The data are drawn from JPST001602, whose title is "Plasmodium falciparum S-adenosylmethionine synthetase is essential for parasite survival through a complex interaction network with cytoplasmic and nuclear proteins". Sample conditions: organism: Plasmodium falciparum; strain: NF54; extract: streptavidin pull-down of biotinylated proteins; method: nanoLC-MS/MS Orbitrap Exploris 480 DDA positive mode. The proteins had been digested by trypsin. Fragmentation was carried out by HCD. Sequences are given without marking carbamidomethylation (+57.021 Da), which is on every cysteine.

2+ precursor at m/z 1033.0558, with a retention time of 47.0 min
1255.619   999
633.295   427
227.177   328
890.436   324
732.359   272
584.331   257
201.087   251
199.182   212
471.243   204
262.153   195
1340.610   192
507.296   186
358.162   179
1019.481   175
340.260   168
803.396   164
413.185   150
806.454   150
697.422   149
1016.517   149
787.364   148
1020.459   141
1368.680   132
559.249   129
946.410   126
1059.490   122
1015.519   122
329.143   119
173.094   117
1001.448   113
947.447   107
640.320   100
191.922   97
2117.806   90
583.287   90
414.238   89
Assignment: LILIDEIPVLNFCYNTK
Reliability: probable
Monoisotopic mass: 2064.0966 Da; Intensity explained: 38%; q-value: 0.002; Stretches of unproven order: I4-E6, P8-V9, N11-K17
Assignments:
m/z 1255.619: y10
m/z 227.177: b2
m/z 199.182: a2
m/z 471.243: internal LIDE
m/z 358.162: internal IDE
m/z 340.260: b3
m/z 697.422: b6
m/z 1368.680: y11
m/z 946.410: y7
m/z 1059.490: y8